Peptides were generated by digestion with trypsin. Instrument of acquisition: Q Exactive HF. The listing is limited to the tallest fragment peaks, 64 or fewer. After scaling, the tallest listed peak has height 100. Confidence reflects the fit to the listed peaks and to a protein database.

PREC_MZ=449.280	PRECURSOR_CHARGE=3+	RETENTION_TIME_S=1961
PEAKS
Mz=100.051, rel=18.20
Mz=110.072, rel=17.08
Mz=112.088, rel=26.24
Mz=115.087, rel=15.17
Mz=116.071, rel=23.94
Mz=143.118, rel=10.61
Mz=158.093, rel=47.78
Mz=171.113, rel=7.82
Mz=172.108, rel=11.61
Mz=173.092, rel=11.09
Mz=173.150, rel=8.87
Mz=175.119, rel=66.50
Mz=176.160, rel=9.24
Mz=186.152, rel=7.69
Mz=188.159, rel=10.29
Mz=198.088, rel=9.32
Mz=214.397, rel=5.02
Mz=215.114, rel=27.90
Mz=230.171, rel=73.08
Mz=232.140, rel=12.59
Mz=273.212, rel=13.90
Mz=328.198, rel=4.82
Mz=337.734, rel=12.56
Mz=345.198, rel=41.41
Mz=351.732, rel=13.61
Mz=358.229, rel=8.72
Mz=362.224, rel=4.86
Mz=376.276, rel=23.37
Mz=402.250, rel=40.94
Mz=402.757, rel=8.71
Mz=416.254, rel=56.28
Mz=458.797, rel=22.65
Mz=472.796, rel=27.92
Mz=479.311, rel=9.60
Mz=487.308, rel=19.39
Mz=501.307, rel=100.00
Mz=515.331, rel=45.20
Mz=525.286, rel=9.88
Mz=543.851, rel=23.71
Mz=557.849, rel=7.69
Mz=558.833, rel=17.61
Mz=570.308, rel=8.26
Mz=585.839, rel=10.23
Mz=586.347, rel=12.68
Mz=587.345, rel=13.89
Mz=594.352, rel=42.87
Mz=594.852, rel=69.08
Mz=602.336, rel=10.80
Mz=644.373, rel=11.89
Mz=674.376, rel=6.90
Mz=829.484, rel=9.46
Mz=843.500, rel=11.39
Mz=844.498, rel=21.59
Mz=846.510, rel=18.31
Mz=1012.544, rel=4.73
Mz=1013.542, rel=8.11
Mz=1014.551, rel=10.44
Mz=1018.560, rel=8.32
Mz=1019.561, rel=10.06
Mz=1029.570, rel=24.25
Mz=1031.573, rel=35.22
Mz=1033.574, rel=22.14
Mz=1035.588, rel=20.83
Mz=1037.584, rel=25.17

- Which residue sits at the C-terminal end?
  The residue is arginine (R).

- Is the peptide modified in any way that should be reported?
  Yes, a TMT 6/10/11-plex tag on the N-terminus and a TMT 6/10/11-plex tag on K2.

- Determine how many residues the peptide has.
  It contains 8 residues.

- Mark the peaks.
  b5^2 501.31 | whole tag 230.17 | y1 175.12 | b3^2 416.25 | y1-17 158.09 | y5 515.33 | b1 345.20 | y4 402.25 | b4^2 472.80 | y2-17 215.11 | immonium R-17 112.09 | b2^2 351.73 | y2 232.14 | y6 644.37 | b6^2 557.85 | y3-17 328.20

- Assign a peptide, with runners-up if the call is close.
  (+229.16)-DK(+229.16)ELGLGR
How sure: near certain
Also possible: none in contention